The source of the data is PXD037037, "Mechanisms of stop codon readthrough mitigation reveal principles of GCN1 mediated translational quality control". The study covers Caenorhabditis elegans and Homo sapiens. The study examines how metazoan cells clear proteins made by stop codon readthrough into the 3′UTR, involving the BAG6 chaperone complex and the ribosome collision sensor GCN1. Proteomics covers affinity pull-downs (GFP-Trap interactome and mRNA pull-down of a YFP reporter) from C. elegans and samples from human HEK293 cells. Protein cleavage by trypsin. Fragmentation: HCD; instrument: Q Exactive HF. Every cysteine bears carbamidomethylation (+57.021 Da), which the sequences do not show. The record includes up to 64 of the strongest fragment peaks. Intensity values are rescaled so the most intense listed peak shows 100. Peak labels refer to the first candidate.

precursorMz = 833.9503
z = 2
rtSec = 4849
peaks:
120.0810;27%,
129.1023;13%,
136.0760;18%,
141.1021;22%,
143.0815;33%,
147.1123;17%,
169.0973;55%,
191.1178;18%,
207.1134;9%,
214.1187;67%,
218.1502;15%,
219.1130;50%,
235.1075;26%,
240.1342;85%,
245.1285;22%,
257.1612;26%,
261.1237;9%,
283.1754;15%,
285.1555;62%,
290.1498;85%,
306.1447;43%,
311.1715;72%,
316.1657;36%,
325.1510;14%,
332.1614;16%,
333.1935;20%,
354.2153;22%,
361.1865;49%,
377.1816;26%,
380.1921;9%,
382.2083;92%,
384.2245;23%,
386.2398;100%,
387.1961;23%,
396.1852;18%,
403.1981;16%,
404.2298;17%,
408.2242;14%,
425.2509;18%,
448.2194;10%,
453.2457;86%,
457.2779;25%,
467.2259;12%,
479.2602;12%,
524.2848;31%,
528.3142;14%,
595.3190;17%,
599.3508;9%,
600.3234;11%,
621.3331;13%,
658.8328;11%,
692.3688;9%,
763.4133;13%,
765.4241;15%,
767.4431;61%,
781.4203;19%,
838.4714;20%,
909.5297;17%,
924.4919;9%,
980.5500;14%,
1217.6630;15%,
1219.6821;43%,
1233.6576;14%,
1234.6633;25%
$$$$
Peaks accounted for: -
Peptide call: unassigned
Measured neutral mass: 1665.886 Da